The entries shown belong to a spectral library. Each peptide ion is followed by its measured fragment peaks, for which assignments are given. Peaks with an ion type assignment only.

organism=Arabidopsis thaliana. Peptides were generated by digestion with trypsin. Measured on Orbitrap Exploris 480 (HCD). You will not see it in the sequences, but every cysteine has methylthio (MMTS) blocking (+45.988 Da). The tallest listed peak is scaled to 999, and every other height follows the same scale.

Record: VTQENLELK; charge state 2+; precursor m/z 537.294
(129.102,515) [y1-18]
(130.087,301) [y1-17]
(147.113,714) [y1]
(173.129,964) [a2]
(183.113,206) [b2-18]
(201.124,548) [b2]
(260.198,551) [y2]
(371.230,181) [y3-18]
(389.240,208) [y3]
(428.233,349) [y7-18^2+]
(487.762,157) [y8^2+]
(502.326,164) [y4]
(616.368,394) [y5]
(745.410,999) [y6]
(855.458,173) [y7-18]
(856.443,580) [y7-17]
(873.469,833) [y7]
(974.517,786) [y8]
Certainty: 0.99

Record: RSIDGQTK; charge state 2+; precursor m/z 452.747
(129.103,736) [y1-18]
(130.086,418) [y1-17]
(147.113,682) [y1]
(230.150,83) [y2-18]
(248.161,474) [y2]
(357.225,142) [b3]
(370.688,73) [b7-18^2+]
(433.241,248) [y4]
(443.743,174) [prec-18^2+]
(444.233,294) [prec-17^2+]
(472.252,839) [b4]
(529.274,353) [b5]
(548.265,60) [y5]
(629.335,379) [a6]
(640.305,88) [b6-17]
(657.332,999) [b6]
(730.385,245) [a7]
(740.367,77) [b7-18]
(748.386,110) [y7]
(758.380,253) [b7]
Certainty: 0.99